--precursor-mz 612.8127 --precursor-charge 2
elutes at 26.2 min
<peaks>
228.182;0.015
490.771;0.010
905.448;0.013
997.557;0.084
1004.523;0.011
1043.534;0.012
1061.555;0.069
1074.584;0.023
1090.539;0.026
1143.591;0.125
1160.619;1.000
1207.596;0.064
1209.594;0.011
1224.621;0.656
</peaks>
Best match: RVLM[+15.9949]ERNQY - tentative; alternatively YRRRWWMA - speculative
Neutral mass: 1223.611 Da
Ions assigned, taking the likeliest candidate: 1224.621: p, 228.182: a2, 905.448: y7-CH4SO, 1043.534: b8

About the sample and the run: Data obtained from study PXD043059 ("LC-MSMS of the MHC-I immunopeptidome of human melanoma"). The sample analysed here came from Homo sapiens. Sample conditions: extract: MHC class I immunoprecipitated peptides. The peptides were not produced by a protease digestion step. Source instrument: orbitrap.